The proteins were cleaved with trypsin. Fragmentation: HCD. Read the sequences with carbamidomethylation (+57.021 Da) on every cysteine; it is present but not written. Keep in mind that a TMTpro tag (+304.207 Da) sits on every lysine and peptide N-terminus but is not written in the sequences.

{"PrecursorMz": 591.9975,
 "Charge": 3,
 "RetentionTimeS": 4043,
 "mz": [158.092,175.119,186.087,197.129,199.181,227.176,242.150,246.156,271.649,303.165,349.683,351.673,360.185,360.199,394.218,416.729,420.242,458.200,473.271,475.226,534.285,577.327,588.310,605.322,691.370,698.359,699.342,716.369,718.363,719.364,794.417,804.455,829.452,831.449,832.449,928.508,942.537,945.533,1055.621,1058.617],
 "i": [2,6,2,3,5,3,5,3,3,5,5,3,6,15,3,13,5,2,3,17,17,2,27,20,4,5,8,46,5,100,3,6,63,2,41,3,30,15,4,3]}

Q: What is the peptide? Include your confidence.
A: DNANILLQIDNAR 0.99

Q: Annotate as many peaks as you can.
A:
m/z 175.12: y1
m/z 246.16: y2
m/z 360.20: y3
m/z 475.23: y4
m/z 588.31: y5
m/z 716.37: y6
m/z 829.45: y7
m/z 942.54: y8
m/z 1055.62: y9
m/z 420.24: b1
m/z 534.29: b2
m/z 605.32: b3
m/z 719.36: b4
m/z 832.45: b5
m/z 945.53: b6
m/z 1058.62: b7
m/z 158.09: y1-NH3
m/z 458.20: y4-NH3
m/z 698.36: y6-H2O
m/z 699.34: y6-NH3
m/z 349.68: y6-H2O(2+)
m/z 928.51: b6-NH3
m/z 577.33: a3
m/z 691.37: a4
m/z 804.46: a5
m/z 186.09: int(NA)
m/z 199.18: int(IL-CO)
m/z 227.18: int(IL)
m/z 242.15: int(LQ)

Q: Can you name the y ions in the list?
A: y1, y2, y3, y4, y5, y6, y7, y8 and y9.

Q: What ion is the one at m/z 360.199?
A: Identity of m/z 360.199: y3 - the last 3 residues (NAR), charge 1+.

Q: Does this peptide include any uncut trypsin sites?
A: Count: 0.